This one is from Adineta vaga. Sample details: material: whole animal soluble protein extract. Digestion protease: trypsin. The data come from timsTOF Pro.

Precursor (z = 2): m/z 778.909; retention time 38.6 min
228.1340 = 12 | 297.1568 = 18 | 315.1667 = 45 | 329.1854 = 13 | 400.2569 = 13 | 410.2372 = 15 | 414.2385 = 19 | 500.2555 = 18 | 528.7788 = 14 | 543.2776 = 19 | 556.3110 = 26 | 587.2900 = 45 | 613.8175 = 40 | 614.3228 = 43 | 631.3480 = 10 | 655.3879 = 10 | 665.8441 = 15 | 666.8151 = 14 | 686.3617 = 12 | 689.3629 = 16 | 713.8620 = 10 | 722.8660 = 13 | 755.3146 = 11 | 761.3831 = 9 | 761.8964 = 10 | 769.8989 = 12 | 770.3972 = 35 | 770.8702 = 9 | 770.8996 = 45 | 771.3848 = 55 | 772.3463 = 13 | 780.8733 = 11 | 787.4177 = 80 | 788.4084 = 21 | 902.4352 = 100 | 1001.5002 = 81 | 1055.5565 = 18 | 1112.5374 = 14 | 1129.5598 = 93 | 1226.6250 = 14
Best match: LNSLQVDSLSSTHR
Reliability: confident
Could also be: none
Modifications: none | Elemental formula: C64H109N21O24 | Explained intensity: 56% | Cleavages seen: 8 of 13 | Precursor neutral mass: 1555.803 Da | Specificity: one end was not made by the enzyme | Residues whose order the peaks leave open: L1-N2, S8-L9, S11-R14
Peaks accounted for: 902.4352 (y8), 1129.5598 (y10), 1001.5002 (y9), 787.4177 (y7), 315.1667 (b3), 587.2900 (y5), 770.3972 (b7), 556.3110 (b5), 297.1568 (b3-H2O), 500.2555 (y4), 410.2372 (b4-H2O), 1112.5374 (y10-NH3), 228.1340 (b2), 769.8989 (precursor-H2O++), 655.3879 (b6)